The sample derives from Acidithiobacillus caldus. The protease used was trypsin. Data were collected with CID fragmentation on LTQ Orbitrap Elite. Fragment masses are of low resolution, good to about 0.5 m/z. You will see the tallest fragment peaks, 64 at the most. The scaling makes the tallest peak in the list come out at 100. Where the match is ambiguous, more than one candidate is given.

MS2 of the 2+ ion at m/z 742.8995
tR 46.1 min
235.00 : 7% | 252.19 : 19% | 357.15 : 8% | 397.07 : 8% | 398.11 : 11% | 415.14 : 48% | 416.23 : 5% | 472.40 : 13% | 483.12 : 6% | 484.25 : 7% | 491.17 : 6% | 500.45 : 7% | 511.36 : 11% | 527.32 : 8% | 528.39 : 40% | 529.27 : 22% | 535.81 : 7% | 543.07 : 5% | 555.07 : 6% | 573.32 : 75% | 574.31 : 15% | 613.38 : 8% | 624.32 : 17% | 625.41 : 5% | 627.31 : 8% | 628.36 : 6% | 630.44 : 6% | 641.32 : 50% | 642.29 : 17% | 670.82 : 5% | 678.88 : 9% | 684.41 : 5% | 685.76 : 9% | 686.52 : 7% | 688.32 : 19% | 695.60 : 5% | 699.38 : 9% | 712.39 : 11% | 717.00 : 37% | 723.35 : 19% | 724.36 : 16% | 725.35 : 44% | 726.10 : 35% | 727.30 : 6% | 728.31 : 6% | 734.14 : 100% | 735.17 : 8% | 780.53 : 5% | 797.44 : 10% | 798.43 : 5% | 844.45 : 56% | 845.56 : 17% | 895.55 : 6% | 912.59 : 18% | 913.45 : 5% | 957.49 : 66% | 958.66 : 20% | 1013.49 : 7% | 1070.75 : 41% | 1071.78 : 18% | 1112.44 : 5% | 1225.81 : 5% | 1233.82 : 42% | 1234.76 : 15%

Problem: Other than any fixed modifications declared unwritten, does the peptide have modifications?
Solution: No, nothing to report.

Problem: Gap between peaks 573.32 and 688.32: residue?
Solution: Difference 115.00, in line with aspartate (D) (residue mass 115.03).

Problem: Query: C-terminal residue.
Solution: R = arginine.

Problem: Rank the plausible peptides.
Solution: NHYIIVGDTPLSR
Est. probability: 99%

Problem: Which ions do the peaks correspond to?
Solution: 235.00 -> b2-NH3; 252.19 -> b2; 357.15 -> y3-H2O; 397.07 -> b3-H2O; 398.11 -> b3-NH3; 415.14 -> b3; 416.23 -> b3 isotope; 472.40 -> y4; 500.45 -> a4; 511.36 -> b4-NH3; 528.39 -> b4; 535.81 -> y10^2; 573.32 -> y5; 574.31 -> y5 isotope; 613.38 -> a5; 624.32 -> b5-NH3; 625.41 -> b5-NH3 isotope; 641.32 -> b5; 642.29 -> b5 isotope; 685.76 -> y12^2; 688.32 -> y6; 712.39 -> a6; 723.35 -> b6-NH3; 734.14 -> prec-H2O^2; 780.53 -> b7-NH3; 797.44 -> b7; 798.43 -> b7 isotope; 844.45 -> y8; 845.56 -> y8 isotope; 895.55 -> b8-NH3; 912.59 -> b8; 913.45 -> b8 isotope; 957.49 -> y9; 958.66 -> y9 isotope; 1013.49 -> b9; 1070.75 -> y10; 1071.78 -> y10 isotope; 1233.82 -> y11; 1234.76 -> y11 isotope

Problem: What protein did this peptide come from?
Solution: Voltage-gated potassium channel (BAE30_06225, A0A1E7YXF2), residues 267 to 279 (other genes whose proteins hold it: 1).